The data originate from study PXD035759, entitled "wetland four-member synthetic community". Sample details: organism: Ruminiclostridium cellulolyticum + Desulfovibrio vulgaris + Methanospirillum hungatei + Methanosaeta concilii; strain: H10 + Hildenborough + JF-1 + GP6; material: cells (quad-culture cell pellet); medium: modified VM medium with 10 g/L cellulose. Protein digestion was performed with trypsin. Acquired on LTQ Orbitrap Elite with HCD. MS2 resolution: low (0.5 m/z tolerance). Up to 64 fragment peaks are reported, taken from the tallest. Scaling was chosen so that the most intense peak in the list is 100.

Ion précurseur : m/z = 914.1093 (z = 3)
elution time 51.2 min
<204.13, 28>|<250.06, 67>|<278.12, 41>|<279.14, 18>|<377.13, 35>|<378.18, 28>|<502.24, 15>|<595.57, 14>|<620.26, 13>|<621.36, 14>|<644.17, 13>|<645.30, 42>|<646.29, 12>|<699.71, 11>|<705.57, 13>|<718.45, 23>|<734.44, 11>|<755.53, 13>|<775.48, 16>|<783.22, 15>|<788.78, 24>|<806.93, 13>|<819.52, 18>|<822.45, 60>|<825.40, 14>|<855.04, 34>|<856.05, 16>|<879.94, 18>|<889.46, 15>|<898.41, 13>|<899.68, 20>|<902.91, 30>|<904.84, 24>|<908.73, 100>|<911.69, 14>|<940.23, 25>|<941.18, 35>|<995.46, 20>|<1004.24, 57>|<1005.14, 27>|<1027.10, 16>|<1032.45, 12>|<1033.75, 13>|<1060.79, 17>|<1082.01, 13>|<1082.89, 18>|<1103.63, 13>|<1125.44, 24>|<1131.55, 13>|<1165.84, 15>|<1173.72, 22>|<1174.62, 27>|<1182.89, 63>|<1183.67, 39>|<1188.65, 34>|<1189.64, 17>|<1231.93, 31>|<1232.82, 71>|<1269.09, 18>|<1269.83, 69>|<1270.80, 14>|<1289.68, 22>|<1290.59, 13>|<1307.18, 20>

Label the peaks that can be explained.
  204.13 y(2)+
  502.24 y(9)++
  1131.55 y(10)+
  1188.65 y(11)+
  1289.68 y(12)+
  819.52 y(15)++
  855.04 y(16)++
  911.69 y(17)++
  940.23 y(18)++
  1004.24 y(19)++
  1060.79 y(20)++
  1125.44 y(21)++
  1231.93 y(23)++
  278.12 b(2)+
  377.13 b(3)+
  621.36 b(5)+
  734.44 b(6)+
  1032.45 b(9)+
  1103.63 b(10)+
  1269.09 b(23)++
  250.06 a(2)+
  645.30 y(6)+ or y(12)++
  1182.89 y(22)++ or b(21)++
  1189.64 y(11)+ isotope
  1290.59 y(12)+ isotope

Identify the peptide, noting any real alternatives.
NYVDEIKGIASNFTGQDQDIRGDGK
Estimated probability: 0.99